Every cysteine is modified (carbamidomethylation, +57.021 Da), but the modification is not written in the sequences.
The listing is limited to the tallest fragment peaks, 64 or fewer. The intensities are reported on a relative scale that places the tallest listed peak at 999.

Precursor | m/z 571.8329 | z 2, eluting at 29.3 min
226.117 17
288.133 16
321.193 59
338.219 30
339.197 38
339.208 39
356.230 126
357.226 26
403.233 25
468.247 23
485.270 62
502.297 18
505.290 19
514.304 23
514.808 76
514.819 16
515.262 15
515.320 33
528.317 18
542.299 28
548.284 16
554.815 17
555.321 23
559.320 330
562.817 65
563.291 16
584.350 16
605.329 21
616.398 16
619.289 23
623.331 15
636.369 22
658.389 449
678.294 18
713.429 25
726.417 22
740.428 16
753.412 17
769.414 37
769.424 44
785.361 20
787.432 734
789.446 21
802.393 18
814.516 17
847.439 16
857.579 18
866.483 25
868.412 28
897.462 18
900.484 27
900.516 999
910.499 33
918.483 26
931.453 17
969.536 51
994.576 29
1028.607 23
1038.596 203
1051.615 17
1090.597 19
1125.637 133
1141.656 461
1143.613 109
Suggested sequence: NKLEVGVLDR, probability 99%
Modifications: none
Monoisotopic mass: 1141.6455 Da
Error: +5.0 ppm
Cleavages seen: 7 of 9
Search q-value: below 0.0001
Species: Chryseobacterium nematophagum
Neutral mass: 1141.651 Da
Labelled peaks: 403.233 = y3, 502.297 = y4, 559.320 = y5, 658.389 = y6, 787.432 = y7, 900.516 = y8, 1028.607 = y9, 514.808 = y9++, 356.230 = b3, 485.270 = b4, 584.350 = b5, 740.428 = b7, 542.299 = y5-NH3, 769.424 = y7-H2O, 226.117 = b2-NH3, 338.219 = b3-H2O, 339.208 = b3-NH3, 468.247 = b4-NH3, 562.817 = prec-H2O++

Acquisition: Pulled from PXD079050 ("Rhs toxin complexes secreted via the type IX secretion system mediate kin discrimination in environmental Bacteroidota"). The specimen is from Chryseobacterium nematophagum. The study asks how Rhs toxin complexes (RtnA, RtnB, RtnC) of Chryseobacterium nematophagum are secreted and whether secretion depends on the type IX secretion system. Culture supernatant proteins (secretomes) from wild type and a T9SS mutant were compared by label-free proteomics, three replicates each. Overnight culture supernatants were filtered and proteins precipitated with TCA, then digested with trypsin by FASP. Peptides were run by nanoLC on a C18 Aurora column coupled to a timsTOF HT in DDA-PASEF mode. Sample details: material: culture supernatant (secreted proteins); time: overnight culture; extract: TCA precipitation. Peptides were produced with trypsin as the protease. These spectra were measured on timsTOF HT.